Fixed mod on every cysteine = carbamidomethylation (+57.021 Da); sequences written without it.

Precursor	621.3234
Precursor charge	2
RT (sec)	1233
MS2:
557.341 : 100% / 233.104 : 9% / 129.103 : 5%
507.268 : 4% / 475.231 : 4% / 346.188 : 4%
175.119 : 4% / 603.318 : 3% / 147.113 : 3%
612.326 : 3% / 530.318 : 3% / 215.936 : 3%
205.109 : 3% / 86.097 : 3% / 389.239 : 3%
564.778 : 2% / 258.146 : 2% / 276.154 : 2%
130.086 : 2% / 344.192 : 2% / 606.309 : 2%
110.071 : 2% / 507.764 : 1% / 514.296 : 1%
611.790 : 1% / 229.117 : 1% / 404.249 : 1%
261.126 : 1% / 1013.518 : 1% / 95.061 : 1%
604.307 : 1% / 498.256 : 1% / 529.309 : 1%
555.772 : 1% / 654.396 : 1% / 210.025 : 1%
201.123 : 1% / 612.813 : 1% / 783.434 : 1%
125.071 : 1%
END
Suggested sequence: LDTEEHLKEK
Conf.: very strong
Competing matches: none found
Mods: none
Elemental formula: C53H88N14O20
Calculated monoisotopic mass: 1240.6299 Da
Matched intensity: 21%
Cleavages seen: 7 of 9
From protein: Polyribonucleotide nucleotidyltransferase 1, mitochondrial (Pnpt1, Q8K1R3)
Taxon: Mus musculus
Measured neutral mass: 1240.632 Da
Stretches of unproven order: T3-E4, H6-L7
Assignments: 147.113 [y1]; 276.154 [y2]; 404.249 [y3]; 654.396 [y5]; 783.434 [y6]; 1013.518 [y8]; 507.268 [y8(2+)]; 564.778 [y9(2+)]; 229.117 [b2]; 129.103 [y1-H2O]; 130.086 [y1-NH3]; 258.146 [y2-H2O]; 498.256 [y8-H2O(2+)]; 555.772 [y9-H2O(2+)]; 475.231 [b8-NH3(2+)]; 201.123 [a2]; 612.813 [parent-NH3(2+)]; 86.097 [imm. L/I]; 110.071 [imm. H]

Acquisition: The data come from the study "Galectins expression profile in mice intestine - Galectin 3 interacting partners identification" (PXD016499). Species: Mus musculus. Sample details: strain: C57BL/6; material: jejunum enterocytes. Proteolysis was carried out with trypsin. Spectra were acquired by HCD fragmentation.